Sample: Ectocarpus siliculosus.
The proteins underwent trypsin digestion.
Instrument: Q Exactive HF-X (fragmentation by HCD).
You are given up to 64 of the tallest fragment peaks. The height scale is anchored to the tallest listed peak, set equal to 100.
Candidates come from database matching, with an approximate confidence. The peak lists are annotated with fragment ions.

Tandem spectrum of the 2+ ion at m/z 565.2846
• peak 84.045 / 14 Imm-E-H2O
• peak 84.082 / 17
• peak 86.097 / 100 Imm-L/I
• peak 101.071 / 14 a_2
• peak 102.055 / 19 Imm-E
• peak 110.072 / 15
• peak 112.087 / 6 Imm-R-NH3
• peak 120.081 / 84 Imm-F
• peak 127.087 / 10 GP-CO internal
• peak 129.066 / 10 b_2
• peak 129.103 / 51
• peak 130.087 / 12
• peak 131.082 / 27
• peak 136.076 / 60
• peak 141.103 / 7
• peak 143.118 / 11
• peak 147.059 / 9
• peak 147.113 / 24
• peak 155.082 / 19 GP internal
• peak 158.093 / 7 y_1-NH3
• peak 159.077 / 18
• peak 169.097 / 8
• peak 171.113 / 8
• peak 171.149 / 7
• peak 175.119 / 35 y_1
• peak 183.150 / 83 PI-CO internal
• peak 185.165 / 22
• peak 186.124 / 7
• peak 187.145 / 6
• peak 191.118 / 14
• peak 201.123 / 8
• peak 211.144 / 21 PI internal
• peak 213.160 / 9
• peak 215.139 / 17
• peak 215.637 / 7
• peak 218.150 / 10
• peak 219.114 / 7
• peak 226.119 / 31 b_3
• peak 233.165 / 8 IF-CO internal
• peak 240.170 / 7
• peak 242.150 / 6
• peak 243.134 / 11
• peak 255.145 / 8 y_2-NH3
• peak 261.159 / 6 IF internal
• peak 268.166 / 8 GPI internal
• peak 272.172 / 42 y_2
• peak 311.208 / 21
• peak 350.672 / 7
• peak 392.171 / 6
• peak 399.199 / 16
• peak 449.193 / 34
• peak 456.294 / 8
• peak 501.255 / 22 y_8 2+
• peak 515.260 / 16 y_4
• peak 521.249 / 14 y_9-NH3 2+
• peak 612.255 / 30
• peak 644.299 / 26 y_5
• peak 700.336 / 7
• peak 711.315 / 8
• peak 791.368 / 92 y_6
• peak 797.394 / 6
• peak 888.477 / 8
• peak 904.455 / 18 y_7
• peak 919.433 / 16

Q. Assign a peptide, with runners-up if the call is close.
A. AGPIFENEPR - 0.99

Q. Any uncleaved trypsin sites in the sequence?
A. None.